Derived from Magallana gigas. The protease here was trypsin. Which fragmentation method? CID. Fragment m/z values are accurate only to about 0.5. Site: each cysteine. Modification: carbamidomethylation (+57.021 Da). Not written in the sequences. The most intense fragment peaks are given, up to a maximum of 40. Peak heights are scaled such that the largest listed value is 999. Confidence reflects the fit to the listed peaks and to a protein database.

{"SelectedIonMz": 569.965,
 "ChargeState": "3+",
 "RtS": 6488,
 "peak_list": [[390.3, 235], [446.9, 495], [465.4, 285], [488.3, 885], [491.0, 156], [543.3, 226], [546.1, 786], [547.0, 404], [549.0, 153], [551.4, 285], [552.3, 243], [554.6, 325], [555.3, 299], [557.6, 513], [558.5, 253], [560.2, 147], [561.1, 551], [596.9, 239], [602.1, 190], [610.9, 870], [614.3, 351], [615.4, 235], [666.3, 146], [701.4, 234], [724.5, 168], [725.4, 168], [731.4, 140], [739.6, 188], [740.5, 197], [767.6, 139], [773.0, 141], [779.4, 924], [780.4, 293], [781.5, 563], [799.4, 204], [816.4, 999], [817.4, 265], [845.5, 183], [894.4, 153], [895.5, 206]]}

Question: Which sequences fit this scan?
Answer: KMYENLIDNVPMLK
ID confidence: 99%

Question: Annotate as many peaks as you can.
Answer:
816.4,y7
779.4,b6
488.3,y4
610.9,b10++
781.5,b13++
561.1,b9++
446.9,b7++
780.4,b6 isotope
465.4,y8++
817.4,y7 isotope
390.3,b6++
701.4,y6
799.4,y7-NH3
666.3,b5

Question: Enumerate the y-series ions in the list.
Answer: y4, y6, y7 and y8.

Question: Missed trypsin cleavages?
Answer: After K1; 1 in total.